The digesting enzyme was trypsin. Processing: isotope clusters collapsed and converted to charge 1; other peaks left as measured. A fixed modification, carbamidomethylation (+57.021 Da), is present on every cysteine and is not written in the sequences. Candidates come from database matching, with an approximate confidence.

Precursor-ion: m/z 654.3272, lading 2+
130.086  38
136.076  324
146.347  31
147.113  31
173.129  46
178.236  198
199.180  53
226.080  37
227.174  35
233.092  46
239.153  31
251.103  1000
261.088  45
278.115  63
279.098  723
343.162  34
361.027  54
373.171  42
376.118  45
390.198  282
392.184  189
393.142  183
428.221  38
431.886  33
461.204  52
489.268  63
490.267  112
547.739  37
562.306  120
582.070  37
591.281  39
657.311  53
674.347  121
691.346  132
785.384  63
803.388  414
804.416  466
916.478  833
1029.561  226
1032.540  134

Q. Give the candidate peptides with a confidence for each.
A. DYLLENAVNEK [99%]

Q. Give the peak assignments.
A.
147.113 → y1
390.198 → y3
489.268 → y4
674.347 → y6
803.388 → y7
916.478 → y8
1029.561 → y9
279.098 → b2
392.184 → b3
130.086 → y1-NH3
373.171 → y3-NH3
785.384 → y7-H2O
261.088 → b2-H2O
251.103 → a2
199.180 → internal-LL-CO
227.174 → internal-LL
343.162 → internal-VNE
136.076 → Y immonium

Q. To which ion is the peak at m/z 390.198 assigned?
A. You are looking at y3 at m/z 390.198, which corresponds to the last 3 residues (NEK), charge 1+.

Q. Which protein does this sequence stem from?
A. WD repeat domain-containing protein 83 (SFRICE_021400, A0A2H1WMP7, Spodoptera frugiperda), residues 228 to 238 (shared; other genes: 2).

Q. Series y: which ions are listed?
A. y1, y3, y4, y6, y7, y8 and y9.